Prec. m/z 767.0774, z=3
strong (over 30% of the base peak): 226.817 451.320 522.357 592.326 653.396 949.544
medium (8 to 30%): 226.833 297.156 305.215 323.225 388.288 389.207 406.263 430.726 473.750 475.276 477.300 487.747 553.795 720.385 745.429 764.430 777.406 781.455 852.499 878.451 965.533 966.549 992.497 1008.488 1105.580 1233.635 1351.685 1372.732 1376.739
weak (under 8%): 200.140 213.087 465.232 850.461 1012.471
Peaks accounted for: y1 +K(+304.21) = 451.320 | y2 +A = 522.357 | y3 +M = 653.396 | y4 +Q = 781.455 | y5 +A = 852.499 | y6 +P(+15.99) = 965.533 | b1 +(+304.21)-T = 406.263 | b2 +A = 477.300 | b3 +D = 592.326 | b4 +Q = 720.385 | b5 +G = 777.406 | b6 +T = 878.451 | b7 +N = 992.497 | b8 +I = 1105.580 | b9 +Q = 1233.635 | y4-17 = 764.430 | a6 = 850.461 | cleaved tag = 305.215
Candidate: (+304.21)-TADQGTNIQTP(+15.99)AQMAK(+304.21)
Assignment confidence: fairly confident
Mods: a TMTpro tag on the N-terminus, oxidation on P11 and a TMTpro tag on K16; Mass error: -1.4 ppm; Order taken from the database: none

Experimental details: Digestion enzyme: trypsin. Instrument | Orbitrap Fusion Lumos.